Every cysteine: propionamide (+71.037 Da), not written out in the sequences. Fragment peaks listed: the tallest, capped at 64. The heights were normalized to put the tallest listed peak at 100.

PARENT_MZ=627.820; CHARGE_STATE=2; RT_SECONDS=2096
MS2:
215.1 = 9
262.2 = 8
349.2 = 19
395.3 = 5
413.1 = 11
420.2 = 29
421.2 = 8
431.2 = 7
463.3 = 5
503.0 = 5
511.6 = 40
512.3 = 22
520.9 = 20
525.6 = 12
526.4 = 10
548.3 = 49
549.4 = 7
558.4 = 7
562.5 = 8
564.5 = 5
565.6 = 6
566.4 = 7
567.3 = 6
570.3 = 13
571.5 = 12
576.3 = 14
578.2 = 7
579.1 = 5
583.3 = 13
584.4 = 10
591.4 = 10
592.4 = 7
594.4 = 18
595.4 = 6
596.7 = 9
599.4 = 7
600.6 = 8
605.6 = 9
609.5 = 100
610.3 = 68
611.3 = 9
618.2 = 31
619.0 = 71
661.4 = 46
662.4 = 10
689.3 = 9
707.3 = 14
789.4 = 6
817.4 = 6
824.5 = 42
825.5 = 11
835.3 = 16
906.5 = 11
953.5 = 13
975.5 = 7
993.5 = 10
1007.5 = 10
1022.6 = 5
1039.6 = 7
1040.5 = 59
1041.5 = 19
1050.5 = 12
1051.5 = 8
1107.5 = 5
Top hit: LTSEYIQASSR
Confidence: 99%
Modifications: none | Molecular formula: C53H87N15O20 | Theoretical neutral mass: 1253.6252 Da | Cleavages seen: 8 of 10 | Taxon: Clostridioides difficile
Peaks accounted for: {"b2": 215.1, "y2": 262.2, "y3": 349.2, "b4-H2O or y7^2": 413.1, "y4": 420.2, "y4+i": 421.2, "b4": 431.2, "y9^2": 520.9, "y5": 548.3, "y5+i": 549.4, "a5": 566.4, "b5-H2O": 576.3, "b5": 594.4, "b5+i": 595.4, "prec-H2O^2": 619.0, "y6": 661.4, "y6+i": 662.4, "b6-H2O": 689.3, "b6": 707.3, "b7-H2O": 817.4, "y7": 824.5, "y7+i": 825.5, "b7": 835.3, "b8": 906.5, "y8": 953.5, "b9-H2O": 975.5, "b9": 993.5, "y9-H2O": 1022.6, "y9": 1040.5, "y9+i": 1041.5}

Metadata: Organism(s): Clostridioides difficile 630. Experimental condition: strain: 630Δerm; material: cells; extract: cytosolic protein fraction; medium: brain heart infusion (BHI) complex medium; time: late exponential phase; internal standard: 15N-labelled cells grown on 15N-CDCM. The proteins were cleaved with trypsin. Measured on LTQ Orbitrap Velos (CID). Low-resolution MS/MS; allow 0.5 m/z on fragment masses.